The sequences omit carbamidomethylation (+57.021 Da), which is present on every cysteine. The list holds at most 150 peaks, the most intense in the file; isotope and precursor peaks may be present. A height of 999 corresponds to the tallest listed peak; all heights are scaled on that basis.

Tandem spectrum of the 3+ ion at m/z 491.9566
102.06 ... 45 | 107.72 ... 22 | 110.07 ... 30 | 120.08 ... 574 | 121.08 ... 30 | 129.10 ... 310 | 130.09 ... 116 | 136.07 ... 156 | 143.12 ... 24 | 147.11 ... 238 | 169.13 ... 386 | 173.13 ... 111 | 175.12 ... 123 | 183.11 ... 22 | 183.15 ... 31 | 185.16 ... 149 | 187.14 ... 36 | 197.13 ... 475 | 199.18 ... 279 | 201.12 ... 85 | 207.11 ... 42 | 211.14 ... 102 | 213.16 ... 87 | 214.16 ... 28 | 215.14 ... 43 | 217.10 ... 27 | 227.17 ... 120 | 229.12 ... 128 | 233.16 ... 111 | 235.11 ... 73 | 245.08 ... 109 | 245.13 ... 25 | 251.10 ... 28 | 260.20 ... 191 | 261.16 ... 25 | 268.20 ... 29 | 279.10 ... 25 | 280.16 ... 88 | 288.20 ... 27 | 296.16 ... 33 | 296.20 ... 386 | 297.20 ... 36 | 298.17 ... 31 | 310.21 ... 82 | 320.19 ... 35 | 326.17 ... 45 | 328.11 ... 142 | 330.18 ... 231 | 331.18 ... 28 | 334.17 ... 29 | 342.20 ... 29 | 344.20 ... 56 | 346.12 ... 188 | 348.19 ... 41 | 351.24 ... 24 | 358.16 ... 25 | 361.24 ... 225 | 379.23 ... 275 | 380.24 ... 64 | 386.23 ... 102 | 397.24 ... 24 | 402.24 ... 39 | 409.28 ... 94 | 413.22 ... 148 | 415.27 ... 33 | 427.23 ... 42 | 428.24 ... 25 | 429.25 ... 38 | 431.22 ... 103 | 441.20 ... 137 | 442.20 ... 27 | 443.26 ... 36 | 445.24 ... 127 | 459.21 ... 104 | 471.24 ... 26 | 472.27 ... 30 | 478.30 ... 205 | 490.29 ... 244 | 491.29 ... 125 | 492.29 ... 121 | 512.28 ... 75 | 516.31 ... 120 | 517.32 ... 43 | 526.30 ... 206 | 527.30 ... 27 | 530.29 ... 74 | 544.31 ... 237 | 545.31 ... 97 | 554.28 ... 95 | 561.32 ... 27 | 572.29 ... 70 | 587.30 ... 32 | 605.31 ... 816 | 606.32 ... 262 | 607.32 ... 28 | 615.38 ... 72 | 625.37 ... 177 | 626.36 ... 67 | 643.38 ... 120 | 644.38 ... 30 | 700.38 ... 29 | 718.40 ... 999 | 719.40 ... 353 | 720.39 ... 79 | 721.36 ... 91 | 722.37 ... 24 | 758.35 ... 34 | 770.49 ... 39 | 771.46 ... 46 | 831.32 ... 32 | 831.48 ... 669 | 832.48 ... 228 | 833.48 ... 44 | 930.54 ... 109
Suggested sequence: FSLPVVLLDETLK, firm, 99%
Calculated monoisotopic mass: 1472.8490 Da; Share of listed intensity explained: 78%; Cleavages seen: 11 of 12; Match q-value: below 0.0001; Organism: Nasonia vitripennis; Stretches of unproven order: F1-S2
Fragment annotation: 102.06: immonium E; 120.08: immonium F; 121.08: immonium F isotope; 129.10: y1-H2O; 130.09: y1-NH3; 147.11: y1; 169.13: int(PV-CO); 173.13: int(SL-CO); 183.11: int(SL-H2O); 183.15: int(LP-CO); 185.16: int(VL-CO); 187.14: int(TL-CO); 197.13: int(PV); 199.18: int(LL-CO); 201.12: int(SL); 207.11: a2; 211.14: int(LP); 213.16: int(VL); 215.14: int(TL); 217.10: b2-H2O; 227.17: int(LL); 229.12: int(LD); 235.11: b2; 245.08: int(DE); 260.20: y2; 280.16: int(SLP-H2O); 296.20: int(PVV); 297.20: int(PVV) isotope; 298.17: int(SLP); 310.21: int(LPV); 320.19: a3; 328.11: int(DET-H2O); 330.18: b3-H2O; 342.20: int(LLD); 346.12: int(DET); 348.19: b3; 358.16: int(LDE); 361.24: y3; 397.24: int(SLPV); 409.28: int(LPVV); 427.23: b4-H2O; 445.24: b4; 459.21: int(LDET); 472.27: y4-H2O; 490.29: y4; 491.29: y4 isotope; 516.31: a5; 517.32: a5 isotope; 526.30: b5-H2O; 527.30: b5-H2O isotope; 544.31: b5; 587.30: y5-H2O; 605.31: y5; 606.32: y5 isotope; 607.32: y5 2nd isotope; 615.38: a6; 625.37: b6-H2O; 643.38: b6; 644.38: b6 isotope; 700.38: y6-H2O; 718.40: y6; 719.40: y6 isotope; 831.48: y7; 832.48: y7 isotope; 833.48: y7 2nd isotope; 930.54: y8

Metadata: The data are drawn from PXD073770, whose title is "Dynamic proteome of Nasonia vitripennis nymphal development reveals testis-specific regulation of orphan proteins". Sample origin: Nasonia vitripennis. Protease used: trypsin. Acquired on Q Exactive HF.